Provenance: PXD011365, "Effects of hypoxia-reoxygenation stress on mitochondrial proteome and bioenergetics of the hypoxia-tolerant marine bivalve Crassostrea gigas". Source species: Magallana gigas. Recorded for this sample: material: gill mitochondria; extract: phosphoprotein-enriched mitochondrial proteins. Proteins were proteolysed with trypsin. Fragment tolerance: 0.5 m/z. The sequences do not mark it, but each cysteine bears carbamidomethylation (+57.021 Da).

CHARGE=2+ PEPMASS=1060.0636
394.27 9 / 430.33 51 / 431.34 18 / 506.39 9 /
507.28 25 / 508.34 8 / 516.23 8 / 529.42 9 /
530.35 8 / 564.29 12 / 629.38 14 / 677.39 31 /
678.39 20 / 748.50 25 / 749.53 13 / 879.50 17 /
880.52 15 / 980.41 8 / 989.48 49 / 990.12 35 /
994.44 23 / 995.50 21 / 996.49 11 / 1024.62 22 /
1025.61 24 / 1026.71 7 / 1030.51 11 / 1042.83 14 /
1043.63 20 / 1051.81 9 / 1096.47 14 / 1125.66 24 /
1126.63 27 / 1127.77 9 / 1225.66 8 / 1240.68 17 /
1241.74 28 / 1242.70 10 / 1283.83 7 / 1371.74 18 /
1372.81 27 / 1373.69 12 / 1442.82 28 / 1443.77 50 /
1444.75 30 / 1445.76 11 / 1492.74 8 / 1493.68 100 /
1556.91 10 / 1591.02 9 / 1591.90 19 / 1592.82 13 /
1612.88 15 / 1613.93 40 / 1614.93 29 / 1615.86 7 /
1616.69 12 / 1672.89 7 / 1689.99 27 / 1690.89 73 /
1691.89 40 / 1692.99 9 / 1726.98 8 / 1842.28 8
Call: AAHNIGIAMDTPEGLVVPSVK 99%
Chemical formula: C93H155N25O29S
Precursor mass error: -0.8 ppm
Backbone bonds with an ion: 11 of 20
Neutral mass: 2118.113 Da
Peak annotations: 430.33: y4 | 529.42: y5 | 1024.62: y10 | 1125.66: y11 | 1240.68: y12 | 1371.74: y13 | 1442.82: y14 | 1612.88: y16 | 989.48: y19++ | 394.27: b4 | 507.28: b5 | 564.29: b6 | 677.39: b7 | 748.50: b8 | 879.50: b9 | 994.44: b10 | 1689.99: b17 | 1672.89: b17-NH3 | 431.34: y4 iso1 | 508.34: b5 iso1 | 749.53: b8 iso1